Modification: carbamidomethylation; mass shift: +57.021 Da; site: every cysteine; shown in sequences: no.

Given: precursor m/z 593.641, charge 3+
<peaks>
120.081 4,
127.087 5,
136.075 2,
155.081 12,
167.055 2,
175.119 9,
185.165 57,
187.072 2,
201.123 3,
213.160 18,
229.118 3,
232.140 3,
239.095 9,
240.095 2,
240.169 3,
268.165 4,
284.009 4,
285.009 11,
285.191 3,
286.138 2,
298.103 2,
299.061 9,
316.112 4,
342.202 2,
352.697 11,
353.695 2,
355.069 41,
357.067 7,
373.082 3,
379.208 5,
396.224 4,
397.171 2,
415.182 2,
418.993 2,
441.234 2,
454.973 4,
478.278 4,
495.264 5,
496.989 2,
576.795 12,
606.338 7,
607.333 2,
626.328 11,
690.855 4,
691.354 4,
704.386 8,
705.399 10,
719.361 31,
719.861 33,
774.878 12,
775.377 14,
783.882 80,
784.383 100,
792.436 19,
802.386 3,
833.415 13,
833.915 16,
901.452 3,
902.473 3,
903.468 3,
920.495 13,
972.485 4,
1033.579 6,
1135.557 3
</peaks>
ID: LVEGEVYAVDERMLR - 99%
Elemental formula: C77H127N21O25S; Organism: Homo sapiens; Measured neutral mass: 1777.901 Da
Assigned peaks:
<peaks>
120.081 4 "unknown",
127.087 5 "unknown",
136.075 2 "imm(Y)",
155.081 12 "unknown",
167.055 2 "unknown",
175.119 9 "y1",
185.165 57 "a2",
187.072 2 "int EG",
201.123 3 "int VE-CO",
213.160 18 "b2",
229.118 3 "int VE",
232.140 3 "unknown",
239.095 9 "unknown",
240.095 2 "unknown",
240.169 3 "unknown",
268.165 4 "unknown",
284.009 4 "unknown",
285.009 11 "unknown",
285.191 3 "unknown",
286.138 2 "int VEG",
298.103 2 "int EGE-H2O",
299.061 9 "unknown",
316.112 4 "int EGE",
342.202 2 "b3",
352.697 11 "y5^2",
353.695 2 "unknown",
355.069 41 "unknown",
357.067 7 "unknown",
373.082 3 "unknown",
379.208 5 "unknown",
396.224 4 "unknown",
397.171 2 "unknown",
415.182 2 "int VEGE",
418.993 2 "unknown",
441.234 2 "unknown",
454.973 4 "unknown",
478.278 4 "unknown",
495.264 5 "y8^2",
496.989 2 "unknown",
576.795 12 "y9^2",
606.338 7 "unknown",
607.333 2 "unknown",
626.328 11 "y10^2",
690.855 4 "y11^2",
691.354 4 "y11^2 13C",
704.386 8 "y5",
705.399 10 "unknown",
719.361 31 "y12^2",
719.861 33 "y12^2 13C",
774.878 12 "y13-H2O^2",
775.377 14 "y13-H2O^2 13C",
783.882 80 "y13^2",
784.383 100 "y13^2 13C",
792.436 19 "unknown",
802.386 3 "y6-NH3",
833.415 13 "y14^2",
833.915 16 "y14^2 13C",
901.452 3 "y7-NH3",
902.473 3 "unknown",
903.468 3 "unknown",
920.495 13 "unknown",
972.485 4 "y8-NH3",
1033.579 6 "unknown",
1135.557 3 "y9-NH3"
</peaks>

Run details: The sample derives from Homo sapiens. The digesting enzyme was trypsin. Fragmentation technique: HCD.